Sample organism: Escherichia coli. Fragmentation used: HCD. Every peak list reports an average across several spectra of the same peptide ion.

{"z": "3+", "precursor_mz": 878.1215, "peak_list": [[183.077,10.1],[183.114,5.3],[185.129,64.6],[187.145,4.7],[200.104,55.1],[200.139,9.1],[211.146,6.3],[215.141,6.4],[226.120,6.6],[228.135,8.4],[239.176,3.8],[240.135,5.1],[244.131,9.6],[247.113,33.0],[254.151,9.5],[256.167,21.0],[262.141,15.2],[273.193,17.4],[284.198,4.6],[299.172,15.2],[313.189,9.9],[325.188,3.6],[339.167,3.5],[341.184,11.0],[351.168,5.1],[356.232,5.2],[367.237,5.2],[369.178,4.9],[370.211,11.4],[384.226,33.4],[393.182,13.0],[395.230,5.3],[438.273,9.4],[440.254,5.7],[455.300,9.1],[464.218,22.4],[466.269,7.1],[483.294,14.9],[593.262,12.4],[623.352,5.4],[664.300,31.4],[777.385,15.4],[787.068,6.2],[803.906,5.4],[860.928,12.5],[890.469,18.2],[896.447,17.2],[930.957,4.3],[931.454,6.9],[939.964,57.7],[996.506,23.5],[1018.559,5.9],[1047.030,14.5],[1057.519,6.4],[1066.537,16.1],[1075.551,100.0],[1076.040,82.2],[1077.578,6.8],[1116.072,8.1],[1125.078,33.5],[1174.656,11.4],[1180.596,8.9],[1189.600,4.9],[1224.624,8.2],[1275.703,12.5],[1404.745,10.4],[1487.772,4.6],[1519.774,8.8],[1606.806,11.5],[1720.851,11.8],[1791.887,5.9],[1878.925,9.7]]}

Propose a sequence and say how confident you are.
AIAQVGTISANSDETVGKLIAEAMDK
Chance of being right: 99%

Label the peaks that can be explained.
{"185.129": "b2", "187.145": "int. TI-CO", "200.104": "int. AQ", "200.139": "int. QV-CO", "215.141": "int. TI", "228.135": "int. QV", "244.131": "y2-H2O", "256.167": "b3", "262.141": "y2", "299.172": "int. AQV", "313.189": "int. IAQ", "356.232": "a4", "384.226": "b4", "393.182": "y3", "455.300": "a5", "464.218": "y4", "466.269": "b5-NH3", "483.294": "b5", "593.262": "y5", "623.352": "b7-H2O", "664.300": "y6", "777.385": "y7", "803.906": "y15++", "860.928": "y16++", "890.469": "y8", "896.447": "y17++", "930.957": "y18-H2O++", "931.454": "y18-NH3++", "939.964": "y18++", "996.506": "y19++", "1018.559": "y9", "1047.030": "y20++", "1066.537": "y21-H2O++", "1116.072": "y22-H2O++", "1125.078": "y22++", "1174.656": "y11", "1180.596": "y23-NH3++", "1224.624": "y24++", "1275.703": "y12", "1404.745": "y13", "1519.774": "y14", "1606.806": "y15", "1720.851": "y16", "1791.887": "y17", "1878.925": "y18"}

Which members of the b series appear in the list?
b2, b3, b4 and b5.

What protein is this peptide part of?
Chaperonin GroEL (groEL, P0A6F5), residues 143 to 168.